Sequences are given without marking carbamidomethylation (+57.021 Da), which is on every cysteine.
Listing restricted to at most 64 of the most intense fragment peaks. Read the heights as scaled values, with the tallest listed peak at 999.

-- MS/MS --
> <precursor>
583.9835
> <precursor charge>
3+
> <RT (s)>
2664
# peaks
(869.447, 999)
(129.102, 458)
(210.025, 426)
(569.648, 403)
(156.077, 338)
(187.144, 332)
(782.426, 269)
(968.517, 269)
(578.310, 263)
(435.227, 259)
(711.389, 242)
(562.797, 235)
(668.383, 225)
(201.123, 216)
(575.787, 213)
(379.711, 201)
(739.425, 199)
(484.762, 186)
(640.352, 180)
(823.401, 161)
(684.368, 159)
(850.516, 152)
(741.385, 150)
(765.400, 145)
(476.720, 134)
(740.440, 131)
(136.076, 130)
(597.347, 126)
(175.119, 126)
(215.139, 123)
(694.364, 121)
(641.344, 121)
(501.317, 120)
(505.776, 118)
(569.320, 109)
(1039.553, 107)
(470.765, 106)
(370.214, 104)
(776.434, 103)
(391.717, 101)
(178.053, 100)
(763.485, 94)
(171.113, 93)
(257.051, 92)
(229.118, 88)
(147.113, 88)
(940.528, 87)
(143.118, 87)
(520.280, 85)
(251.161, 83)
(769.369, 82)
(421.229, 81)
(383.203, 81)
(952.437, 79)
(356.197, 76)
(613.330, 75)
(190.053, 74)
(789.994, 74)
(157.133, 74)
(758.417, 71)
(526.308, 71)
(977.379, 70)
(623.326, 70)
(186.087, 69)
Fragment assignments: -
Peptide candidates: unidentified
Precursor neutral mass: 1748.929 Da

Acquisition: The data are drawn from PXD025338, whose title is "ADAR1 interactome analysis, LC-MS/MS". Biological source: Homo sapiens. The study examines how the E3 ubiquitin ligase SMURF2 regulates the RNA editing enzyme ADAR1p110 and its protein-protein interactions. Tagged ADAR1p110 or MYC-tagged proteins were immunoprecipitated from transduced HEK-293T cells and the co-purified proteins were identified by LC-MS/MS. Protease used: trypsin. The mass spectrometer used was Q Exactive, with HCD as the fragmentation method.